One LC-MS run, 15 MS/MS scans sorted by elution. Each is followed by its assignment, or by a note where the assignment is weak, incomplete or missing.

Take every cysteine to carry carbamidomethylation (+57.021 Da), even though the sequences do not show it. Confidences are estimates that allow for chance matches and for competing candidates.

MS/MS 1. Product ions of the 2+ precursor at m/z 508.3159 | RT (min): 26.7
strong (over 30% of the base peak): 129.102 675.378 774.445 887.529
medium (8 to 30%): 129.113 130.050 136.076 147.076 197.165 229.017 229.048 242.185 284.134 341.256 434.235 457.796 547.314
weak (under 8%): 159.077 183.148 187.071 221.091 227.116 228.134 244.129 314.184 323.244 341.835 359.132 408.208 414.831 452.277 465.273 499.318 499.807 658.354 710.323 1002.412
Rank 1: KLVQIASRT (0.99)
Error: -1.3 ppm
Species: Homo sapiens
Measured neutral mass: 1014.617 Da
Fragment matches:
129.113: immonium R
159.077: int(AS)
228.134: int(VQ)
242.185: b2
323.244: b3-H2O
341.256: b3
434.235: y4
499.807: prec-NH3²⁺
547.314: y5
658.354: y6-NH3
675.378: y6
774.445: y7
887.529: y8

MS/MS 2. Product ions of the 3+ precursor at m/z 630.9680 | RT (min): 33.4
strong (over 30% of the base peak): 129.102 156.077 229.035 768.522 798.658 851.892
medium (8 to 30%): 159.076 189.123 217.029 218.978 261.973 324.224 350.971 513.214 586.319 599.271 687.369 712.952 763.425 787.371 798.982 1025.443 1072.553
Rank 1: KEGSALTEGAKEEGGEEVA (0.90)
Error: -1.7 ppm
Species: Homo sapiens
Measured neutral mass: 1889.882 Da
Fragment matches:
189.123: y2
586.319: b6
687.369: b7
787.371: b16²⁺
851.892: b17²⁺
1072.553: b11

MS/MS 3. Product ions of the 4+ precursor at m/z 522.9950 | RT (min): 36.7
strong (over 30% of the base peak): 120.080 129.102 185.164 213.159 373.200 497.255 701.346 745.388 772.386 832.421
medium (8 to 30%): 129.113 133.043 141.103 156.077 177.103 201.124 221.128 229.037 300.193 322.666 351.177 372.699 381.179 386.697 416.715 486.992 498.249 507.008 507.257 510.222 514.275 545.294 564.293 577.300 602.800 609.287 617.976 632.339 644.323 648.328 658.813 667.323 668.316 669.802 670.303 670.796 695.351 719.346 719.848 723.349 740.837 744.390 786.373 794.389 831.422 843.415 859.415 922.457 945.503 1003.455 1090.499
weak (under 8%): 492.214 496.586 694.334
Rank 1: KLAEQAERYDEM(+15.99)VESM(+15.99)K (0.90)
Error: +0.3 ppm
Species: Homo sapiens
Measured neutral mass: 2087.951 Da
Fragment matches:
129.102: y1-H2O
129.113: immonium R
381.179: y3
492.214: y4-H2O
510.222: y4
545.294: b9²⁺
602.800: b10²⁺
609.287: y5
658.813: b11-NH3²⁺
667.323: b11²⁺
740.837: b12²⁺

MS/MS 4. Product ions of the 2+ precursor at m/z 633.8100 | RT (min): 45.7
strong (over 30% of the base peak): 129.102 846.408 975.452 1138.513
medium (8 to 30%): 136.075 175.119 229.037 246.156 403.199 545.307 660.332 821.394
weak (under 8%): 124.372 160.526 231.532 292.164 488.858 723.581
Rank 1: KYEWDVAEAR (0.99)
Error: +1.1 ppm
Species: Homo sapiens
Measured neutral mass: 1265.605 Da
Fragment matches:
136.075: immonium Y
175.119: y1
246.156: y2
292.164: b2
403.199: b3-H2O
545.307: y5
660.332: y6
821.394: b6
846.408: y7
975.452: y8
1138.513: y9

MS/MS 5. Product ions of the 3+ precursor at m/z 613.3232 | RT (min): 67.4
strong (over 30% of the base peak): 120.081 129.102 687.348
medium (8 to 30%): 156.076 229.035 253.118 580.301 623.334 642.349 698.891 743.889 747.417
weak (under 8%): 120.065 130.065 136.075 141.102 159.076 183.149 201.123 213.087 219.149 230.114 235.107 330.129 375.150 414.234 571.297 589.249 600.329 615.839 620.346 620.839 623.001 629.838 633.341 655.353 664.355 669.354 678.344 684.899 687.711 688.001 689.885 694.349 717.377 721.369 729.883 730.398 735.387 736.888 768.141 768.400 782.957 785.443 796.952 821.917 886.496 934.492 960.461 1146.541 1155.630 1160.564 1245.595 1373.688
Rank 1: KVADGKSVTGTDVDIVFS (0.90)
Error: +0.5 ppm
Species: Homo sapiens
Measured neutral mass: 1836.948 Da
Fragment matches:
120.081: immonium F
141.102: b3-H2O²⁺
159.076: int(TG)
201.123: int(VT)
235.107: y2-H2O
253.118: y2
330.129: int(DVD)
375.150: int(TGTD)
414.234: b4
571.297: b12-H2O²⁺
580.301: y5
629.838: b13²⁺
669.354: b7-NH3
678.344: b14-H2O²⁺
687.348: b14²⁺
743.889: b15²⁺
785.443: b8
886.496: b9
1373.688: b14

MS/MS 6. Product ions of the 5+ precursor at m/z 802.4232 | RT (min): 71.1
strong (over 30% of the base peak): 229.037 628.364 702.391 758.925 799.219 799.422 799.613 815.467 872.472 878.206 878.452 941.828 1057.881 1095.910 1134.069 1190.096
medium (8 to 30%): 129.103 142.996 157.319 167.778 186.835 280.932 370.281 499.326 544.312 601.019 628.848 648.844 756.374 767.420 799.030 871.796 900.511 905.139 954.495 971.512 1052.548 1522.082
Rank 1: KKIEPELDGSAQVTSHDASTNGLINFIKQQREARVQ (0.90)
Error: -0.7 ppm
Species: Homo sapiens
Measured neutral mass: 4007.080 Da
Fragment matches:
129.103: b2²⁺
370.281: b3
499.326: b4
628.364: y10²⁺
648.844: b12²⁺
758.925: y12²⁺
799.030: prec-NH3⁵⁺
815.467: y13²⁺
871.796: y23³⁺
900.511: y15²⁺
1190.096: b23²⁺

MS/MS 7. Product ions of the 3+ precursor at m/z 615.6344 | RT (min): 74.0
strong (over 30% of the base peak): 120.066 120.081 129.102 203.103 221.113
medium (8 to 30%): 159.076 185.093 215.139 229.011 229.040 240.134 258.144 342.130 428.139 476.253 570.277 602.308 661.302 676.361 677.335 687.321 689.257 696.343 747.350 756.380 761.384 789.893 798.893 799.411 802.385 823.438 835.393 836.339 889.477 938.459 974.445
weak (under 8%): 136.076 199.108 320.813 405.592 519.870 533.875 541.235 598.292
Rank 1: KEAFSLFDKDGDGTITT (0.90)
Error: -1.4 ppm
Species: Homo sapiens
Measured neutral mass: 1843.881 Da
Fragment matches:
120.066: y1
120.081: immonium F
203.103: y2-H2O
221.113: y2
240.134: b2-H2O
258.144: b2
476.253: b4
676.361: b6
747.350: b14-H2O²⁺
823.438: b7
938.459: b8

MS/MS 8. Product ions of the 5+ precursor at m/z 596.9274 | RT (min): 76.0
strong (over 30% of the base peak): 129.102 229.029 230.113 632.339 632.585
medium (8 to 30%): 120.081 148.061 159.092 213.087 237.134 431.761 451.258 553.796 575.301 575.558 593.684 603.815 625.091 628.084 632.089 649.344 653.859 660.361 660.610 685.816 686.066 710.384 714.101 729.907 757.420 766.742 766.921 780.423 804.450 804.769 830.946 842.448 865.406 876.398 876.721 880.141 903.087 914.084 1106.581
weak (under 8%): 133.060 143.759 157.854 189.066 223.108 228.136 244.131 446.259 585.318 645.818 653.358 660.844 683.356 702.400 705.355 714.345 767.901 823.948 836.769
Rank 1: KIRYESLTDPSKLDSGKELHINLIPN (0.90)
Error: -0.8 ppm
Species: Homo sapiens
Measured neutral mass: 2979.601 Da
Fragment matches:
133.060: y1
213.087: y2-NH3
230.113: y2
553.796: b9²⁺
683.356: b18³⁺
757.420: b13-H2O²⁺
766.742: b20³⁺
823.948: b14²⁺
842.448: b22³⁺
880.141: b23³⁺
1106.581: b9

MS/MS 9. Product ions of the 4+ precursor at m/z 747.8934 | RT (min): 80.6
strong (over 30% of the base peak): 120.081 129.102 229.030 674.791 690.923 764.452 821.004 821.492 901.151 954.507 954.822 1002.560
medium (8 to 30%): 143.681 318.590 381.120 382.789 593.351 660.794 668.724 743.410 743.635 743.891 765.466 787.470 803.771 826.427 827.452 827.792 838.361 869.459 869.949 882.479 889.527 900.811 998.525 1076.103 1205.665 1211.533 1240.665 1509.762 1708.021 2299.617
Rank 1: KCGYAGSNFPEHIFPALVGRPIIRSTT (0.90)
Error: +0.2 ppm
Species: Homo sapiens
Measured neutral mass: 2987.544 Da
Fragment matches:
120.081: immonium F
381.120: int(CGY)
593.351: y16³⁺
668.724: y18³⁺
674.791: b12²⁺
690.923: y13²⁺
743.635: prec-NH3⁴⁺
743.891: prec-NH3⁴⁺ 13C
764.452: y14²⁺
787.470: y7
803.771: y22³⁺
821.004: y15²⁺
827.452: y23³⁺
827.792: y23³⁺ 13C
838.361: b8
889.527: y16²⁺
900.811: y25³⁺
901.151: y25³⁺ 13C
1002.560: y18²⁺
1076.103: y19²⁺
1211.533: b11
1240.665: y23²⁺

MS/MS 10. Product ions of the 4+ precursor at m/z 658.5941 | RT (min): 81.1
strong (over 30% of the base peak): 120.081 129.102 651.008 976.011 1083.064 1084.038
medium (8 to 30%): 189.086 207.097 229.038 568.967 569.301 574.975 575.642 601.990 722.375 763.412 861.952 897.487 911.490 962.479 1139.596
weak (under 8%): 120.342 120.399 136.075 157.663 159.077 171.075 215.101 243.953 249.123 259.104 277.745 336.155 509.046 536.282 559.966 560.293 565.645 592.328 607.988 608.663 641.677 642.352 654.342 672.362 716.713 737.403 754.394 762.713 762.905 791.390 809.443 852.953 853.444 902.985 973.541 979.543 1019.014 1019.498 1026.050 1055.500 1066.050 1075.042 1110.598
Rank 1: KIHAREIFDSRGNPTVEVDLFTS (0.90)
Error: +0.8 ppm
Species: Homo sapiens
Measured neutral mass: 2630.347 Da
Fragment matches:
120.081: immonium F
189.086: y2-H2O
207.097: y2
215.101: int(VD)
249.123: int(FT)
336.155: y3-H2O
574.975: b15³⁺
607.988: b16³⁺
651.008: b17³⁺
654.342: prec-NH3⁴⁺
722.375: b19³⁺
754.394: b13-NH3²⁺
762.905: b13²⁺
763.412: b13²⁺ 13C
852.953: b15-H2O²⁺
853.444: b15-NH3²⁺
861.952: b15²⁺
902.985: b16-NH3²⁺
911.490: b16²⁺
976.011: b17²⁺
1083.064: b19²⁺
1110.598: b9
1139.596: b20²⁺

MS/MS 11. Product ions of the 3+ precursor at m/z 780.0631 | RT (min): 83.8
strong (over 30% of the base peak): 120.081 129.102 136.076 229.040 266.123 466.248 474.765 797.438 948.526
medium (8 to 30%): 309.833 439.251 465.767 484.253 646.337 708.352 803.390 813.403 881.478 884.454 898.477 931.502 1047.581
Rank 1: KHQILEQAVEDYAETVHQLS (0.90)
Error: +3.2 ppm
Species: Homo sapiens
Measured neutral mass: 2337.167 Da
Fragment matches:
136.076: immonium Y
266.123: int(HQ)
439.251: b7²⁺
465.767: b8-H2O²⁺
466.248: y4-H2O
474.765: b8²⁺
484.253: y4
646.337: b11²⁺
813.403: y7
884.454: y8
931.502: b8-NH3
948.526: b8
1047.581: b9

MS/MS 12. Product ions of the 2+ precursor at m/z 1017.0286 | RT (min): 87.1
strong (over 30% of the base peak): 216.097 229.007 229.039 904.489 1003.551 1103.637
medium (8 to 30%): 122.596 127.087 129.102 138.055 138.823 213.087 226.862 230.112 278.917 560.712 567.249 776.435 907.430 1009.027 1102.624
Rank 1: KFTASAGIQVVGDDLTVTNP (0.90)
Error: -2.5 ppm
Species: Homo sapiens
Measured neutral mass: 2032.043 Da
Fragment matches:
213.087: y2-NH3
216.097: int(SAG)
230.112: y2
776.435: b8
904.489: b9
1003.551: b10
1102.624: b11
1103.637: b11 13C

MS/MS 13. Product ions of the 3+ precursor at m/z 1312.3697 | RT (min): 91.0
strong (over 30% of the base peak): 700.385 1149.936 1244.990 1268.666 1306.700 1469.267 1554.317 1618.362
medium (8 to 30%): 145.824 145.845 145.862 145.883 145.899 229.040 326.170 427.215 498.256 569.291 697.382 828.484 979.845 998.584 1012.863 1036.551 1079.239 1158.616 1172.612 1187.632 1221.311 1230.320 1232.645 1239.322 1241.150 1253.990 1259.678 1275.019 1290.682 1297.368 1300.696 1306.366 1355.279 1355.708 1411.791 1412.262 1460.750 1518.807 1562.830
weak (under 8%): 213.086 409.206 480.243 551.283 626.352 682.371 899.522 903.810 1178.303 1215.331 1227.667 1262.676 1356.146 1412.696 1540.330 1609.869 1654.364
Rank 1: KIHEEEVRELQEQLARQQVHVELDVAKPDLTAAL (0.60)
Measured neutral mass: 3934.087 Da
Fragment matches:
213.086: int(PD)
326.170: int(PDL)
427.215: int(PDLT)
498.256: int(PDLTA)
569.291: int(PDLTAA)
682.371: y7-H2O
700.385: y7
828.484: y8
899.522: y9
998.584: y10
1172.612: b19²⁺
1232.645: b20-NH3²⁺
1241.150: b20²⁺
1290.682: b21²⁺
1306.366: prec-H2O³⁺
1306.700: prec-NH3³⁺
1460.750: b24-NH3²⁺
1469.267: b24²⁺
1518.807: b25²⁺
1554.317: b26²⁺
1609.869: b27-NH3²⁺
1618.362: b27²⁺

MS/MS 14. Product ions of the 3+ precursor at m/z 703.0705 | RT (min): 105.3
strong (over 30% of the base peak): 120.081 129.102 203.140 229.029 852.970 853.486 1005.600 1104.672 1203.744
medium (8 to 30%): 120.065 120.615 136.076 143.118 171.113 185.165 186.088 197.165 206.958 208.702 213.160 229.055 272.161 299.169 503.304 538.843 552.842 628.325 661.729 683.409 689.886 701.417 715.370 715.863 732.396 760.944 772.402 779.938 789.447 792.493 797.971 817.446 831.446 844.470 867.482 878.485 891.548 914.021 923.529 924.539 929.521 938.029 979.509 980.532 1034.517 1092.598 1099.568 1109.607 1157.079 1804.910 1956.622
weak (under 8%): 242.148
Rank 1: KLSITGTYDLKSVLGQLGIT (0.90)
Error: -1.9 ppm
Species: Homo sapiens
Measured neutral mass: 2106.190 Da
Fragment matches:
120.065: y1
136.076: immonium Y
272.161: y3-H2O
683.409: b7-H2O
701.417: b7
779.938: b15-H2O²⁺
844.470: b16-NH3²⁺
852.970: b16²⁺
929.521: b18-NH3²⁺
938.029: b18²⁺
979.509: b9
1092.598: b10

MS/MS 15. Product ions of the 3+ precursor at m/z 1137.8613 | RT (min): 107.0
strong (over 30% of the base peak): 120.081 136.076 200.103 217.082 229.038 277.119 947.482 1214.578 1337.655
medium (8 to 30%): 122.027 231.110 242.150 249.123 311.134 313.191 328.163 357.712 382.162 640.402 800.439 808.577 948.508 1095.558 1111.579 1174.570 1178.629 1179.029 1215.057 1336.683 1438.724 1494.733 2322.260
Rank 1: KSPLTICFPEYTGPNTYEDAAAYIQAQFES (0.60)
Measured neutral mass: 3410.562 Da
Fragment matches:
120.081: immonium F
136.076: immonium Y
217.082: y2-H2O
313.191: b3
328.163: int(QAQ)
382.162: y3
640.402: b6
800.439: b7
1336.683: b11
1494.733: b13

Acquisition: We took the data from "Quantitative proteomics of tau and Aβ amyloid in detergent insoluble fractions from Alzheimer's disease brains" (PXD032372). Sample source (organism): Homo sapiens. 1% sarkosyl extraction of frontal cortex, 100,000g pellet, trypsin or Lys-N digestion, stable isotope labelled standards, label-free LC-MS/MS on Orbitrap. Sample conditions: material: frontal cortex; clinical group: Alzheimer's disease. Digestion was done with Lys-N. Run on Orbitrap Eclipse, fragmented with HCD.